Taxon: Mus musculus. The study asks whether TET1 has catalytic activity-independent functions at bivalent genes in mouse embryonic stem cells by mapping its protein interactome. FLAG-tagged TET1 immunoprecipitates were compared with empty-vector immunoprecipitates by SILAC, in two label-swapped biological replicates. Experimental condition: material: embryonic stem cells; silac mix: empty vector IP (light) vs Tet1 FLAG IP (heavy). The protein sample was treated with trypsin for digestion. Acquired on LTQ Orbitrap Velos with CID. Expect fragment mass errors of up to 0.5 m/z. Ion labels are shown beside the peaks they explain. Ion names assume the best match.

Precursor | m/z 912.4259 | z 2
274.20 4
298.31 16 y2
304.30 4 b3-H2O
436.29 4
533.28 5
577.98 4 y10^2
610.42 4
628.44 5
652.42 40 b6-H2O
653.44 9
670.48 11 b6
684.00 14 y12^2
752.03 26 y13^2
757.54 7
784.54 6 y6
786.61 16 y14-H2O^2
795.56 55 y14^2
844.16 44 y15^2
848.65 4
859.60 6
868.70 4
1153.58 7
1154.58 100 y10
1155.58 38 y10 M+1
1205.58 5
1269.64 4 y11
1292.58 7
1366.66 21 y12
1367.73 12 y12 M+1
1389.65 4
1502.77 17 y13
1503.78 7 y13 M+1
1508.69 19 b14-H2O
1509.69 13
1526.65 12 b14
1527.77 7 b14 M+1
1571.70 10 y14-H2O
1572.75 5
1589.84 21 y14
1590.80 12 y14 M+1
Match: HPSK[Label:13C(6)15N(2)]PDPSGEC[Carbamidomethyl]NPDLR[Label:13C(6)15N(4)] (almost certain)
Mass error: -0.8 ppm | Explained intensity: 85% | Backbone bonds with an ion: 8 of 15 | Source protein: Histone-binding protein RBBP4 (Rbbp4, Q60972) | Protein positions: 157-172 | Organism: Mus musculus